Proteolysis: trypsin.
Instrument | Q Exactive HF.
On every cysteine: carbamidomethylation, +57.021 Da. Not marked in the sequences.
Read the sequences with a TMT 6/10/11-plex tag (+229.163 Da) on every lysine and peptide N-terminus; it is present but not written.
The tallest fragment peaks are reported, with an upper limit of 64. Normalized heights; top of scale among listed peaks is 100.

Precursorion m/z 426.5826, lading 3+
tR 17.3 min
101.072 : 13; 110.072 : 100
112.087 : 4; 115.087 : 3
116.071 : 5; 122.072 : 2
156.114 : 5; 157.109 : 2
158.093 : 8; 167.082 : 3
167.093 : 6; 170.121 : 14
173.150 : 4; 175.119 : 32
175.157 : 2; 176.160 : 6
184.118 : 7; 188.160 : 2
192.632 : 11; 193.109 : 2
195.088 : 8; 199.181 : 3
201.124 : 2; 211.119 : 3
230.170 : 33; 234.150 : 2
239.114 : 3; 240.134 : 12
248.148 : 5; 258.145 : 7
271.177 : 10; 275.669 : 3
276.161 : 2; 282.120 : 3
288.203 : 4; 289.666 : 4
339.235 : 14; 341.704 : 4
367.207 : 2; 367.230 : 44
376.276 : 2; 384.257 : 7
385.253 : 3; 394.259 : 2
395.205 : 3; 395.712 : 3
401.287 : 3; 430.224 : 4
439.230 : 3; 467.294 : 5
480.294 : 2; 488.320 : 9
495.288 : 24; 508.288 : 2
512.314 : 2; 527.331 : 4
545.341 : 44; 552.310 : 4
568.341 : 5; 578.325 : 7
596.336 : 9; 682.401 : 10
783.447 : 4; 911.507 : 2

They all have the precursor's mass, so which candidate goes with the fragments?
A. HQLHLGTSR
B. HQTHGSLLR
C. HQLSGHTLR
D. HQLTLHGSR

The answer is B. Match counts for b and y ions: 8 for A, 17 for B, 9 for C and 9 for D.

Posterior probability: 99%
Assigned peaks: {"imm(Q)": 101.072, "imm(H)": 110.072, "imm(R-NH3)": 112.087, "y1-H2O": 157.109, "y1-NH3": 158.093, "int(HG-CO)": 167.093, "y1": 175.119, "b1++": 184.118, "y3-NH3++": 192.632, "int(HG)": 195.088, "int(SL)": 201.124, "int(TH-CO)": 211.119, "tag ion": 230.170, "int(TH)": 239.114, "int(GSL-H2O)": 240.134, "b2++": 248.148, "int(GSL)": 258.145, "y2-NH3": 271.177, "int(HGS)": 282.120, "y2": 288.203, "b3-H2O++": 289.666, "a1": 339.235, "y6++": 341.704, "b1": 367.230, "y3-NH3": 384.257, "int(HGSL)": 395.205, "b5++": 395.712, "y3": 401.287, "b6-H2O++": 430.224, "b6++": 439.230, "a2": 467.294, "y4": 488.320, "b2": 495.288, "y5-H2O": 527.331, "y5": 545.341, "b8++": 552.310, "a3": 568.341, "b3-H2O": 578.325, "b3": 596.336, "y6": 682.401, "y7": 783.447, "y8": 911.507}